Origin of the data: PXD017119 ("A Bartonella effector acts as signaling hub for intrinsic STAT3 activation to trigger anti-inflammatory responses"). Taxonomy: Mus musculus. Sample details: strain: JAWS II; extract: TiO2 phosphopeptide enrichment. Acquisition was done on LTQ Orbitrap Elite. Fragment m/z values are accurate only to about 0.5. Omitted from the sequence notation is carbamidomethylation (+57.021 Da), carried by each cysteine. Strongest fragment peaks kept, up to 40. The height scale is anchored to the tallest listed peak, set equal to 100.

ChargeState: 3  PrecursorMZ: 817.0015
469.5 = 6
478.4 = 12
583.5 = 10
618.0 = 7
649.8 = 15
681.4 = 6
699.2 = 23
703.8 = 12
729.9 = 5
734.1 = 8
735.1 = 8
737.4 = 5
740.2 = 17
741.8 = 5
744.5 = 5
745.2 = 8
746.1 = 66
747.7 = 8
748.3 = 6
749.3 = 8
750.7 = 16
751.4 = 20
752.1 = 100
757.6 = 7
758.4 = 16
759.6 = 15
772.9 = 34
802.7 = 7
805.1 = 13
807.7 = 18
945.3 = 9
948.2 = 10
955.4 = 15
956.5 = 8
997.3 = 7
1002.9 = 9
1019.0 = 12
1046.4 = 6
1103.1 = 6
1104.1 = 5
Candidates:
  KTARPNSEAPLS[+79.9663]GS[+79.9663]EDADDSNK [45%]
  KTARPNSEAPLS[+79.9663]GSEDADDS[+79.9663]NK [35%]
  KTARPNSEAPLSGS[+79.9663]EDADDS[+79.9663]NK [15%]
The site of the modification is ambiguous.
Observed mass: 2447.983 Da
Annotation (first sequence): 478.4 is b9^2, 583.5 is b11^2, 618.0 is b12-H3PO4^2, 699.2 is y12^2 or y13-H3PO4^2, 729.9 is b14-H3PO4^2, 737.4 is b7-H2O, 747.7 is y13^2, 945.3 is b18-H3PO4^2, 948.2 is y17^2 or y18-H3PO4^2, 955.4 is b9, 956.5 is b9+i, 1002.9 is b19-H3PO4^2, 1046.4 is b20-H3PO4^2, 1103.1 is b21-H3PO4^2